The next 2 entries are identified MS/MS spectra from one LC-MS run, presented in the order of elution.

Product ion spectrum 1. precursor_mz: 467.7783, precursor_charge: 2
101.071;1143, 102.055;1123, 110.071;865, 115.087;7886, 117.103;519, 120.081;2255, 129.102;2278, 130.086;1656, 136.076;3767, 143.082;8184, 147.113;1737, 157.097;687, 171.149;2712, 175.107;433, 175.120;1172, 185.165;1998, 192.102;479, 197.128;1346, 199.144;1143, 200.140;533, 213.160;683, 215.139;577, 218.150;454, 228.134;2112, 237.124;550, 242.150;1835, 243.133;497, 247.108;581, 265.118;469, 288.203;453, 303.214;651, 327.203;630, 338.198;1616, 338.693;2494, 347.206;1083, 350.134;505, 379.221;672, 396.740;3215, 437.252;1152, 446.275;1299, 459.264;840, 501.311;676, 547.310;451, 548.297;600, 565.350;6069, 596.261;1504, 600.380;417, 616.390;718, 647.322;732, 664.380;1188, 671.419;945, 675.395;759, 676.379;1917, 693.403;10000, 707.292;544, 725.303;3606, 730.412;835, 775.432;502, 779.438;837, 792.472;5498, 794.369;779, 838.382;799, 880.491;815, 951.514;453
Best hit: (carb)-VVQVYRK
Estimated confidence: 0.98
Chemical formula: C42H71N13O11
Fragment assignments: 101.071 imm. Q, 115.087 a1, 129.102 y1-H2O, 130.086 y1-NH3, 136.076 imm. Y, 143.082 b1, 147.113 y1, 200.140 internal-VQ-CO, 228.134 internal-VQ, 242.150 b2, 303.214 y2, 327.203 internal-VQV, 338.693 y5-NH3++, 347.206 y5++, 396.740 y6++, 459.264 precursor-NH3++, 565.350 y4, 676.379 y5-NH3, 693.403 y5, 792.472 y6

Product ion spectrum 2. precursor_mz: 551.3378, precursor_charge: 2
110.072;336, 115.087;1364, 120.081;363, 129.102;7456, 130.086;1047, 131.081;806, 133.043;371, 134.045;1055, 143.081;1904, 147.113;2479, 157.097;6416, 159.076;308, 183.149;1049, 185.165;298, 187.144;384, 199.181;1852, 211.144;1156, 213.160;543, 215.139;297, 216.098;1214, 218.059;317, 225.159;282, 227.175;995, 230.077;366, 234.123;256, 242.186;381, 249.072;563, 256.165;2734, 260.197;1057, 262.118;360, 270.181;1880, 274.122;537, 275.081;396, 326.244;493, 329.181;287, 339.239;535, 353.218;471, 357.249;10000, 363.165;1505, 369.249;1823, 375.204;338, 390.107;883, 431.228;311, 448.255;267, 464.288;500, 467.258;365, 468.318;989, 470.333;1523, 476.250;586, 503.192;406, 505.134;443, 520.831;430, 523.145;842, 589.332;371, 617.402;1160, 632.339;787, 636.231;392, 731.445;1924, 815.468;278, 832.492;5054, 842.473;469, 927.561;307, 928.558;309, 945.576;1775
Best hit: (carb)-LLTNFLPLK
Estimated confidence: 0.99
Chemical formula: C53H88N12O13 | Protein: GTP-binding protein 10 (GTPBP10, A4D1E9) | Location: 127-135
Fragment assignments: 120.081 imm. F, 129.102 a1, 130.086 y1-NH3, 147.113 y1, 157.097 b1, 183.149 internal-LP-CO, 187.144 internal-LT-CO, 211.144 internal-LP, 215.139 internal-LT, 216.098 internal-TN, 234.123 internal-NF-CO, 242.186 a2, 260.197 y2, 262.118 internal-NF, 270.181 b2, 329.181 internal-LTN, 339.239 y3-H2O, 353.218 b3-H2O, 357.249 y3, 363.165 internal-TNF, 375.204 internal-NFL, 464.288 y8-H2O++, 467.258 b4-H2O, 470.333 y4, 476.250 internal-LTNF, 617.402 y5, 632.339 b5, 731.445 y6, 815.468 y7-NH3, 832.492 y7, 842.473 b7, 927.561 y8-H2O, 928.558 y8-NH3, 945.576 y8

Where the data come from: In terms of species, the sample is from Homo sapiens. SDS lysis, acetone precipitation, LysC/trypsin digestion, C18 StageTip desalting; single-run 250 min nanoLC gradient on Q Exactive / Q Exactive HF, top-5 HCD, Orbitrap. Recorded for this sample: material: cell line; strain: KURAMOCHI. Digestion protease: trypsin. The technique used to fragment the peptides was HCD.